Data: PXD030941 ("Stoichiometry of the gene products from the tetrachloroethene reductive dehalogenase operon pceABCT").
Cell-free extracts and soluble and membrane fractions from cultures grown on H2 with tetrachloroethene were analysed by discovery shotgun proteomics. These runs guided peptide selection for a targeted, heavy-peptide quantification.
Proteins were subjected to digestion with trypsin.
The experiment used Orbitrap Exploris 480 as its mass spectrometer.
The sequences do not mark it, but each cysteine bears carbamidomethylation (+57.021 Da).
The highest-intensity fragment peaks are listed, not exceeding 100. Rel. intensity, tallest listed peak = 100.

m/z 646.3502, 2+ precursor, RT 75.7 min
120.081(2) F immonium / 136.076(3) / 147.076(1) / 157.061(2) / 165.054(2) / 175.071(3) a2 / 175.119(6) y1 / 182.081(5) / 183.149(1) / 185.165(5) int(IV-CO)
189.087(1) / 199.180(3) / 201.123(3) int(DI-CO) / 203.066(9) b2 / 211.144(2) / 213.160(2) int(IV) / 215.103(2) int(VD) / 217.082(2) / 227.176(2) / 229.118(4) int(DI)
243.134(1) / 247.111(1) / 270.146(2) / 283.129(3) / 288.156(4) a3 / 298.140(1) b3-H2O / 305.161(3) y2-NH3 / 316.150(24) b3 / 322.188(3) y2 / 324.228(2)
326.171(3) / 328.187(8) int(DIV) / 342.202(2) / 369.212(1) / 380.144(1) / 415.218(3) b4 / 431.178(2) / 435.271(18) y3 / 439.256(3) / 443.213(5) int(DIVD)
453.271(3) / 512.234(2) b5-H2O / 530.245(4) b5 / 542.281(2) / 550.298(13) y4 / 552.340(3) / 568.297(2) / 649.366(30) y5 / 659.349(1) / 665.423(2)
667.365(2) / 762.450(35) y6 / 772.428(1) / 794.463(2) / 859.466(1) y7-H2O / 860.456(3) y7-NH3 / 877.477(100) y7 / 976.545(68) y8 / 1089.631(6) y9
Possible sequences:
1. SDIVDIVDIFR 0.99
Calculated monoisotopic mass: 1290.6820 Da
Intensity explained: 86%
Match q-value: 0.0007
Residues the ladder does not order: S1-D2